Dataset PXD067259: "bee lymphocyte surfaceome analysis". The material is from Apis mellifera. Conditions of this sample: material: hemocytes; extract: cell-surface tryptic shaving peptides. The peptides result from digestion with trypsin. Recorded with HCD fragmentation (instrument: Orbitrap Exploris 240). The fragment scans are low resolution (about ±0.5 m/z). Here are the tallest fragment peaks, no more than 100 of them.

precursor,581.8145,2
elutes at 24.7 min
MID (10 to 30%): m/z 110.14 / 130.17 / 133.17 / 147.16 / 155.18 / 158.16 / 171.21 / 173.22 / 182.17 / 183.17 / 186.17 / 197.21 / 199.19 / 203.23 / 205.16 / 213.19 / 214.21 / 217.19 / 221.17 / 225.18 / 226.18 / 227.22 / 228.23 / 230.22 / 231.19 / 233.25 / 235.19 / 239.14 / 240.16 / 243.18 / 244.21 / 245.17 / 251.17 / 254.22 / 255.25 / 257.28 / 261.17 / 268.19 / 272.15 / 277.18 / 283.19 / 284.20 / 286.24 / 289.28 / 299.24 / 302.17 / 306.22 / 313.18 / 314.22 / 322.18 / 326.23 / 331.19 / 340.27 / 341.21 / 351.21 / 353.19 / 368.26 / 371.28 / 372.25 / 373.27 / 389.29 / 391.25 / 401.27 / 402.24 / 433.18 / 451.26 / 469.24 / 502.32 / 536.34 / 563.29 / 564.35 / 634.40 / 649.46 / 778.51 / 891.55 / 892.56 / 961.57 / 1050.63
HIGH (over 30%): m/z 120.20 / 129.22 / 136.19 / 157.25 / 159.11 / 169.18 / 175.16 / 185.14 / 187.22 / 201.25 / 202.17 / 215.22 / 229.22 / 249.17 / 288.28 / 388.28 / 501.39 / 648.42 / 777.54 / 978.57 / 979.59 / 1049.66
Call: IASNEFLGGVR, 99%
Modifications: none
Molecular formula: C51H83N15O16
Calculated monoisotopic mass: 1161.6142 Da
Error: +0.2 ppm
Intensity explained: 42%
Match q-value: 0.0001
Protein match: Uncharacterized protein LOC408337 isoform X1 (LOC408337, A0A7M7MQ13)
Position in protein: 3235-3245
Neutral mass: 1161.614 Da
Fragment ions: 175.16 [y1] | 331.19 [y3] | 388.28 [y4] | 501.39 [y5] | 648.42 [y6] | 777.54 [y7] | 891.55 [y8] | 978.57 [y9] | 1049.66 [y10] | 185.14 [b2] | 272.15 [b3] | 314.22 [y3-NH3] | 371.28 [y4-NH3] | 961.57 [y9-NH3] | 254.22 [b3-H2O] | 368.26 [b4-H2O] | 244.21 [a3] | 157.25 [a2 or y1-H2O] | 120.20 [immonium F] | 389.29 [y4 M+1] | 502.32 [y5 M+1] | 649.46 [y6 M+1] | 778.51 [y7 M+1] | 892.56 [y8 M+1] | 979.59 [y9 M+1] | 1050.63 [y10 M+1]